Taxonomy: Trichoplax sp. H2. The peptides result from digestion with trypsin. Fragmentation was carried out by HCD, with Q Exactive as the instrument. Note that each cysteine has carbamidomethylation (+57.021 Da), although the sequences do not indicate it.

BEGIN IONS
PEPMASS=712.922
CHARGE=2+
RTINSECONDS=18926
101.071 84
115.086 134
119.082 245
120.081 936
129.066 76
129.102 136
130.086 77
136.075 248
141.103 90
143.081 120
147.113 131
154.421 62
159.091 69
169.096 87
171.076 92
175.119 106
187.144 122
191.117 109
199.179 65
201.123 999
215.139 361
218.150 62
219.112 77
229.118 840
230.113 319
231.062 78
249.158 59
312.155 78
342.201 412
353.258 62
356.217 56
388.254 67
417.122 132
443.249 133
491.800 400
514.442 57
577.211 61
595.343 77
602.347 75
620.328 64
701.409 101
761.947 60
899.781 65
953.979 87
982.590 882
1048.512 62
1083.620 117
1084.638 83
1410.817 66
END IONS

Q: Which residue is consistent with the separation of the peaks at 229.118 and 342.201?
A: The match is leucine or isoleucine (L/I): gap 113.083, residue mass 113.084.

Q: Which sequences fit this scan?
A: DILTPALVVDLQK, probability 99%

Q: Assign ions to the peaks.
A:
y1	147.113
y3	388.254
y5	602.347
y6	701.409
y9	982.590
y9 2+	491.800
b2	229.118
b3	342.201
b4	443.249
y1-H2O	129.102
y1-NH3	130.086
a2	201.123
int. PA-CO	141.103
int. PA	169.096
int. LT-CO	187.144
int. LT	215.139
int. PALVVD	595.343
immonium Q	101.071

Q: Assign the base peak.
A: m/z 201.123 is a2: the first 2 residues (DI), charge 1+, minus CO.

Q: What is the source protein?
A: D-serine dehydratase-like domain-containing protein (TRIADDRAFT_56315, B3RXS7, Trichoplax adhaerens), residues 14 to 26.

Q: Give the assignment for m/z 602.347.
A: m/z: 602.347 | Ion: y5 | Description: the last 5 residues (VDLQK), charge 1+